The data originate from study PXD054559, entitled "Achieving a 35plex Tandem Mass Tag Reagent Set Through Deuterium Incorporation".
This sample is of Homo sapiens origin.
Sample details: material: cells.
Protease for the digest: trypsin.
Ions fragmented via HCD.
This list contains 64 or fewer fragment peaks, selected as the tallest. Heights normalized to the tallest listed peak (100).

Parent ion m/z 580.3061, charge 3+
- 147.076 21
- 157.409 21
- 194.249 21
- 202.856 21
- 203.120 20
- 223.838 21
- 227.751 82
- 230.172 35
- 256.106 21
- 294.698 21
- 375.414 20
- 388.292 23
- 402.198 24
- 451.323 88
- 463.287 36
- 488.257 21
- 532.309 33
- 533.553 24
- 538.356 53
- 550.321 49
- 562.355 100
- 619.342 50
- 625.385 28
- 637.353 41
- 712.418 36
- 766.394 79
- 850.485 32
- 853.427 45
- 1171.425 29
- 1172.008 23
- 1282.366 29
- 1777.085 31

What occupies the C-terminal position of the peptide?
It is lysine (K).

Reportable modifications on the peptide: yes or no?
Yes. What should be reported: a TMTpro tag on the N-terminus and a TMTpro tag on K12.

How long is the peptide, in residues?
Peptide length = 12 residues.

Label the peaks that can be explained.
451.323	y1 +K(tmtpro)
538.356	y2 +S
625.385	y3 +S
712.418	y4 +S
463.287	b2 +(tmtpro)-SA
550.321	b3 +S
637.353	b4 +S
766.394	b5 +E
853.427	b6 +S
532.309	b3-H2O
619.342	b4-H2O

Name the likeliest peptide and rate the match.
(tmtpro)-SASSESSSSSSK(tmtpro)
Certainty: 99%